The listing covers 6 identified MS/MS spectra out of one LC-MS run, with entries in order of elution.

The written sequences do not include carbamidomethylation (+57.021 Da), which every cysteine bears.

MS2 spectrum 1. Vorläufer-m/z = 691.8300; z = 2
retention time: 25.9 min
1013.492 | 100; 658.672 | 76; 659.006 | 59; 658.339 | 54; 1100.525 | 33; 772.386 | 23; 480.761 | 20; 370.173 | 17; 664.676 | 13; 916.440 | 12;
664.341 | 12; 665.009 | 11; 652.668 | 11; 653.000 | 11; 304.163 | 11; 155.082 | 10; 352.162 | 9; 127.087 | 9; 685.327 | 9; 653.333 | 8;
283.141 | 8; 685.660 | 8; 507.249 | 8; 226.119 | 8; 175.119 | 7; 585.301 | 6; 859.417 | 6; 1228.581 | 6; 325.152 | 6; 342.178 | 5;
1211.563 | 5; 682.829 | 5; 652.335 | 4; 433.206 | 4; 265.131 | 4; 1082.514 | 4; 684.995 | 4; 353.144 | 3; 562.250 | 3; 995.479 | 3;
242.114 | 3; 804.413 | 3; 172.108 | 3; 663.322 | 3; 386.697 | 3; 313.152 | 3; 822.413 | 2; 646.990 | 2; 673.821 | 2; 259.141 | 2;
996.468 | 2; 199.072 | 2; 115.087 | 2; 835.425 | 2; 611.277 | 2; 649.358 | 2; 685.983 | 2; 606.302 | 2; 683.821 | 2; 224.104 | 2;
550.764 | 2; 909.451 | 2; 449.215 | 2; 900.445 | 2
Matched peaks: 175.12 [y1] | 304.16 [y2] | 433.21 [y3] | 562.25 [y4] | 772.39 [y6] | 386.70 [y6^2+] | 859.42 [y7] | 916.44 [y8] | 1013.49 [y9] | 507.25 [y9^2+] | 1100.53 [y10] | 550.76 [y10^2+] | 1228.58 [y11] | 663.32 [y12^2+] | 155.08 [b2] | 283.14 [b3] | 370.17 [b4] | 611.28 [b7] | 995.48 [y9-H2O] | 996.47 [y9-NH3] | 1082.51 [y10-H2O] | 1211.56 [y11-NH3] | 265.13 [b3-H2O] | 352.16 [b4-H2O] | 353.14 [b4-NH3] | 449.22 [b5-H2O] | 127.09 [a2] | 342.18 [a4] | 682.83 [p-H2O^2+] | 224.10 [internal SPG-H2O] | 226.12 [internal PQ] | 242.11 [internal SPG] | 313.15 [internal PQS]
Peptide call: GPQSPGSPLEEER [0.99]
Modifications: none | Stretches of unproven order: P8-L9

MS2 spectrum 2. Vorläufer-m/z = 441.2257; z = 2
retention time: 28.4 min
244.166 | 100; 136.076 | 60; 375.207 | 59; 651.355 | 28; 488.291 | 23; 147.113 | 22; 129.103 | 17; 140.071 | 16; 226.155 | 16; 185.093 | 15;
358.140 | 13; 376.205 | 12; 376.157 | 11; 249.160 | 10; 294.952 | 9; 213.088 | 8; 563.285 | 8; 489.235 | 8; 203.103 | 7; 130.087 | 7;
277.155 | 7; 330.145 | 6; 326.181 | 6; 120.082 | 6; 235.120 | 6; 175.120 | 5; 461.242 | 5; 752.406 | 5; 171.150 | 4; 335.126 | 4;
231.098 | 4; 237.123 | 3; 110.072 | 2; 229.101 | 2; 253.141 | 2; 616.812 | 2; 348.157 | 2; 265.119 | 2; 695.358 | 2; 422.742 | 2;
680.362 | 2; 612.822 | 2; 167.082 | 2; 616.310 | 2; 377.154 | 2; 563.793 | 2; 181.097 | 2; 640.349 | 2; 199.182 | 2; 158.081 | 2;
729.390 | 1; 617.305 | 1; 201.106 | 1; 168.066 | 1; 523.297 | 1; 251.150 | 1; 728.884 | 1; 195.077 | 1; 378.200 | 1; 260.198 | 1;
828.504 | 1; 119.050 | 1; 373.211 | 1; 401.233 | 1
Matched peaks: 147.11 [y1] | 244.17 [y2] | 375.21 [y3] | 488.29 [y4] | 651.36 [y5] | 326.18 [y5^2+] | 752.41 [y6] | 231.10 [b2] | 129.10 [y1-H2O] | 130.09 [y1-NH3] | 226.16 [y2-H2O] | 213.09 [b2-H2O] | 489.24 [b4-H2O] | 203.10 [a2] | 201.11 [internal MP-CO] | 229.10 [internal MP] | 237.12 [internal TY-CO] | 249.16 [internal YL-CO] | 265.12 [internal TY] | 277.16 [internal YL] | 136.08 [immonium Y]
Peptide call: ETYLMPK [0.99]
Modifications: none | Stretches of unproven order: none

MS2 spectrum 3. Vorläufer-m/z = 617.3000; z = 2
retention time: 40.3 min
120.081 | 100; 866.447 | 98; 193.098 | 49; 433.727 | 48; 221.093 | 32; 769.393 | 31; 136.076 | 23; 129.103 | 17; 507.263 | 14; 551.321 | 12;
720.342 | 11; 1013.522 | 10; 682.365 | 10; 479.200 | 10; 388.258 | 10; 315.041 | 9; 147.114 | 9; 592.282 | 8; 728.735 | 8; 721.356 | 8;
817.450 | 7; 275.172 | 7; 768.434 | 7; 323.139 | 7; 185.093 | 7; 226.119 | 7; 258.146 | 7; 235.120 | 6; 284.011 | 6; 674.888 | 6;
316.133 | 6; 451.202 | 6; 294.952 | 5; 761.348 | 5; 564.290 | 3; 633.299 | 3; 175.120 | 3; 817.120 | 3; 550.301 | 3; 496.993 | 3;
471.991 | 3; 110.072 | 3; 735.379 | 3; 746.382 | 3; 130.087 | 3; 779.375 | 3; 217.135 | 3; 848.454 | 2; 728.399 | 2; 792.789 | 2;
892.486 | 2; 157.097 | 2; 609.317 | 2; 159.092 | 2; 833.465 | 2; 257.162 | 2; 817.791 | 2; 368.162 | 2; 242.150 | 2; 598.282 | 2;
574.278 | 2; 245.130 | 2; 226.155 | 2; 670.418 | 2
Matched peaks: 147.11 [y1] | 275.17 [y2] | 388.26 [y3] | 551.32 [y4] | 682.37 [y5] | 769.39 [y6] | 866.45 [y7] | 433.73 [y7^2+] | 1013.52 [y8] | 507.26 [y8^2+] | 221.09 [b2] | 368.16 [b3] | 129.10 [y1-H2O] | 130.09 [y1-NH3] | 257.16 [y2-H2O] | 258.15 [y2-NH3] | 193.10 [a2] | 157.10 [internal PS-CO] | 185.09 [internal PS] | 217.14 [internal FP-CO] | 242.15 [internal LQ] | 245.13 [internal FP] | 316.13 [internal PSM] | 479.20 [internal PSMY] | 592.28 [internal PSMYL] | 720.34 [internal PSMYLQ] | 120.08 [immonium F] | 136.08 [immonium Y]
Peptide call: GYFPSMYLQK [0.90]
Modifications: none | Stretches of unproven order: G1-Y2

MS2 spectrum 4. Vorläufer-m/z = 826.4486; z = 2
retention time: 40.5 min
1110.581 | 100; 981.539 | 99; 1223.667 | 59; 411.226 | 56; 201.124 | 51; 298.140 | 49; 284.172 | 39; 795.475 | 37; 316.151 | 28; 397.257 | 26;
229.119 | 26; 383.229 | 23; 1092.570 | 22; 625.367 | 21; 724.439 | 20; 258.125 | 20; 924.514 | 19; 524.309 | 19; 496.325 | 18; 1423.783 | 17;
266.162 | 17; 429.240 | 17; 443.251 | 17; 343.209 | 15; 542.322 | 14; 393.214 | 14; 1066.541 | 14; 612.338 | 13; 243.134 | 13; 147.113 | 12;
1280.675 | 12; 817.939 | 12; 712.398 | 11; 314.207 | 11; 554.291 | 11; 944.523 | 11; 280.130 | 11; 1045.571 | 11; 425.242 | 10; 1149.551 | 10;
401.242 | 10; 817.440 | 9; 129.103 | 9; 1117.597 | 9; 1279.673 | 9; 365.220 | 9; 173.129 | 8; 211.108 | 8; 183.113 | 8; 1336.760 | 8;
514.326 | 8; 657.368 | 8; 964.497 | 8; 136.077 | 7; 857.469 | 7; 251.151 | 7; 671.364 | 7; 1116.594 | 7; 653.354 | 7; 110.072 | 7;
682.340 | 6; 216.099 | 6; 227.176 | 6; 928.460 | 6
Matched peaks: 147.11 [y1] | 284.17 [y2] | 397.26 [y3] | 496.33 [y4] | 625.37 [y5] | 724.44 [y6] | 795.48 [y7] | 924.51 [y8] | 981.54 [y9] | 1110.58 [y10] | 1223.67 [y11] | 612.34 [y11^2+] | 1336.76 [y12] | 1423.78 [y13] | 712.40 [y13^2+] | 229.12 [b2] | 316.15 [b3] | 429.24 [b4] | 542.32 [b5] | 671.36 [b6] | 928.46 [b9] | 129.10 [y1-H2O] | 266.16 [y2-H2O] | 1092.57 [y10-H2O] | 211.11 [b2-H2O] | 298.14 [b3-H2O] | 411.23 [b4-H2O] | 524.31 [b5-H2O] | 653.35 [b6-H2O] | 201.12 [a2] | 401.24 [a4] | 514.33 [a5] | 817.44 [p-H2O^2+] | 817.94 [p-NH3^2+] | 227.18 [internal LL] | 243.13 [internal LE] | 251.15 [internal IH] | 314.21 [internal SLL] | 443.25 [internal SLLE] | 110.07 [immonium H]
Peptide call: EVSLLEGEAVEVIHK [0.99]
Modifications: none | Stretches of unproven order: E1-V2

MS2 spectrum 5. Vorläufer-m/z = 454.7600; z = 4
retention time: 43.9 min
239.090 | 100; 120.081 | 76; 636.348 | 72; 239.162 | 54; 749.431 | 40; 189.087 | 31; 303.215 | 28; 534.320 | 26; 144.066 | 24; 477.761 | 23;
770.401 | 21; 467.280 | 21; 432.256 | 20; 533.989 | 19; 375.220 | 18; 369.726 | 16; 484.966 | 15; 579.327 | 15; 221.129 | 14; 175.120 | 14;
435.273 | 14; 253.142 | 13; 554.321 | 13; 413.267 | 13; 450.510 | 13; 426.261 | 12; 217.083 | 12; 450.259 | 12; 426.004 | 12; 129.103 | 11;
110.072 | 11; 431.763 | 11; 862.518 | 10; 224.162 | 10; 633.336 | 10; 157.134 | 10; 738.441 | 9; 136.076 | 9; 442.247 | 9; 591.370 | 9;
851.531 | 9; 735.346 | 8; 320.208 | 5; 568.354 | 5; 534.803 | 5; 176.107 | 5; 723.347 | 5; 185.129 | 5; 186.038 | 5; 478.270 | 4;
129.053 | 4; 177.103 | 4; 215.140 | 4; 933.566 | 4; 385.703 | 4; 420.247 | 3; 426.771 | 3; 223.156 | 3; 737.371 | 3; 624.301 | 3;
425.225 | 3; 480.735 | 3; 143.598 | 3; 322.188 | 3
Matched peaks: 175.12 [y1] | 303.22 [y2] | 432.26 [y3] | 579.33 [y4] | 636.35 [y5] | 749.43 [y6] | 375.22 [y6^2+] | 862.52 [y7] | 431.76 [y7^2+] | 467.28 [y8^2+] | 484.97 [y12^3+] | 533.99 [y13^3+] | 426.00 [y14^4+] | 217.08 [b2] | 633.34 [b5] | 770.40 [b6] | 385.70 [b6^2+] | 442.25 [b7^2+] | 477.76 [b8^2+] | 143.60 [y2-NH3^2+] | 189.09 [a2] | 450.26 [p-H2O^4+] | 450.51 [p-NH3^4+] | 157.13 [internal IA-CO] | 185.13 [internal IA] | 322.19 [internal HIA] | 435.27 [internal HIAL] | 554.32 [internal FIRH] | 110.07 [immonium H] | 120.08 [immonium F] | 534.32 [y13^3+ isotope]
Peptide call: DTFIRHIALLGFEKR [0.99]
Modifications: none | Stretches of unproven order: I4-R5

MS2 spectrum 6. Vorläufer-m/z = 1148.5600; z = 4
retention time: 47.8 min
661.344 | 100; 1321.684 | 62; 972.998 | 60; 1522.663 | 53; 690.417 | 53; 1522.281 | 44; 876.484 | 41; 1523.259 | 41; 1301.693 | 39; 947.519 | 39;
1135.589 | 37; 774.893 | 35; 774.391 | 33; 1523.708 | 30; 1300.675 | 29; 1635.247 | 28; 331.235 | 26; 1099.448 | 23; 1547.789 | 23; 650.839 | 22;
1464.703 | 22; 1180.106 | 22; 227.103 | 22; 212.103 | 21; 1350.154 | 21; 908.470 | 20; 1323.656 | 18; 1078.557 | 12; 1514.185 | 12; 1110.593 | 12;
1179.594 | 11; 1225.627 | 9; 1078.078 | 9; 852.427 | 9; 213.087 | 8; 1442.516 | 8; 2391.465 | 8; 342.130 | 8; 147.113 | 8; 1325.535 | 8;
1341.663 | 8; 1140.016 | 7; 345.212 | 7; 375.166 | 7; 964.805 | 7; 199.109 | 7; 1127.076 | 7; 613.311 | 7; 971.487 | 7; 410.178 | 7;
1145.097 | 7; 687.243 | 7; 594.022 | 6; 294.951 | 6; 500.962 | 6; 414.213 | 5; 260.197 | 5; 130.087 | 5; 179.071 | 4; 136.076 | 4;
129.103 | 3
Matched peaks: 147.11 [y1] | 260.20 [y2] | 331.24 [y3] | 690.42 [y6] | 876.48 [y8] | 947.52 [y9] | 1110.59 [y10] | 1321.68 [y12] | 661.34 [y12^2+] | 1547.79 [y14] | 774.39 [y14^2+] | 852.43 [b14^2+] | 1078.56 [b18^2+] | 1179.59 [b20^2+] | 1350.15 [b23^2+] | 129.10 [y1-H2O] | 130.09 [y1-NH3] | 1127.08 [b19-H2O^2+] | 1514.19 [b26-NH3^2+] | 199.11 [internal EP-CO] | 212.10 [internal PN] | 213.09 [internal PD] | 227.10 [internal EP] | 342.13 [internal PDE] | 375.17 [internal PNY] | 687.24 [internal PDETED] | 136.08 [immonium Y] | 774.89 [y14^2+ isotope] | 1180.11 [b20^2+ isotope]
Peptide call: [Acetyl]-CQMKAKRGWIPASFLEPLDSPDETEDPEPNYAGEPYVAIK [0.90]
Modifications: acetylation on the N-terminus | Stretches of unproven order: C1-F14, L15-L18, D19-S20, P21-E23, T24-D26, P27-E28, P29-N30, G33-E34, P35-V37

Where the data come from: The sample is from Homo sapiens. The method of fragmentation was HCD.